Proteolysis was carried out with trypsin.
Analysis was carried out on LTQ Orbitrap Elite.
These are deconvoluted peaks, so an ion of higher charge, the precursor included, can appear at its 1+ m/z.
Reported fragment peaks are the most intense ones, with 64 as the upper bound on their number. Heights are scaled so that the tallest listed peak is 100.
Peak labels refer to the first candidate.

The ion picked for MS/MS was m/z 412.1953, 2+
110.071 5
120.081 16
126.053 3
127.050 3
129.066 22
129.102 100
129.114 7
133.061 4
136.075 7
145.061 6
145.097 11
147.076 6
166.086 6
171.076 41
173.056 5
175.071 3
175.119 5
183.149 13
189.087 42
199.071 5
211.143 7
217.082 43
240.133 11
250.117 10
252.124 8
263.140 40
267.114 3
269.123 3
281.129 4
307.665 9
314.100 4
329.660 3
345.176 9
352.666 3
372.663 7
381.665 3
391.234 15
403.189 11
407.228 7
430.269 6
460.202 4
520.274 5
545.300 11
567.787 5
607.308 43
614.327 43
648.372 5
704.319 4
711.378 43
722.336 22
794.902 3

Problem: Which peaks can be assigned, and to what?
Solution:
ion	m/z
b2	217.08
y5	607.31
a2	189.09
y2	263.14
y6	722.34
immonium F	120.08
y3	391.23
precursor-H2O++	403.19
SEK internal	345.18
y1	166.09
b2-H2O	199.07
y4	520.27
DSEK internal	460.20
b5++	281.13
y6-H2O	704.32
y6-H2O++	352.67
b6++	329.66

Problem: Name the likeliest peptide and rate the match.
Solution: TDSEKPF [confident]

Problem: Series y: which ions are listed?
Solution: y1, y2, y3, y4, y5 and y6.